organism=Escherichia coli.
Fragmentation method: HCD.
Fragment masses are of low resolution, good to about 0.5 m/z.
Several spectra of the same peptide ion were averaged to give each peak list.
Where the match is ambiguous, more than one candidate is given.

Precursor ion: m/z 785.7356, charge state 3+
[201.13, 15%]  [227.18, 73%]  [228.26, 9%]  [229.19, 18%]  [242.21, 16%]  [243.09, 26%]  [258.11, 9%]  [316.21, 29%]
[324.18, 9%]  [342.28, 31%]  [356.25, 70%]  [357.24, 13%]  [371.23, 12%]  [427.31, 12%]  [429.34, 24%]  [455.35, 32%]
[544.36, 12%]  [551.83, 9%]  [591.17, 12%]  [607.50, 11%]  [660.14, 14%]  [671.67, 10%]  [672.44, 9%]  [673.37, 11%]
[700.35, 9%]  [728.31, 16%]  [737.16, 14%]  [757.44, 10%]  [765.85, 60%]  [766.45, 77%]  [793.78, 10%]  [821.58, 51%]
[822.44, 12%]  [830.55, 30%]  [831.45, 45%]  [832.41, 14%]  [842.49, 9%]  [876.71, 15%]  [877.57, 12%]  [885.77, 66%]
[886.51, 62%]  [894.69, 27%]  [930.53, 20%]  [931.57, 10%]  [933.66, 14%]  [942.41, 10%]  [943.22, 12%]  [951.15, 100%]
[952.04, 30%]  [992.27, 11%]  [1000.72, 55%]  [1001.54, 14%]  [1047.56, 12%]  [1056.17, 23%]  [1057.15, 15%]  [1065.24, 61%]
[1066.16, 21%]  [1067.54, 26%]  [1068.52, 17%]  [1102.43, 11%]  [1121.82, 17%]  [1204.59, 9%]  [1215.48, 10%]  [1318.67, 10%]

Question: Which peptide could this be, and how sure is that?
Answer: ILEVLQEPDNHHVSAEDL[Label:13C(6)]YK 99%

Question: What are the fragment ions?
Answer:
227.18	b2
356.25	b3
357.24	b3 iso1
427.31	a4
429.34	y3
455.35	b4
544.36	y4
660.14	y11²⁺
673.37	y5
765.85	y13²⁺
821.58	y14-H2O²⁺
830.55	y14²⁺
831.45	y7
832.41	y7 iso1
894.69	y15²⁺
930.53	y8
931.57	y8 iso1
951.15	y16²⁺
1000.72	y17²⁺
1056.17	y18-H2O²⁺
1065.24	y18²⁺
1067.54	y9
1068.52	y9 iso1
1121.82	y19²⁺
1204.59	y10
1318.67	y11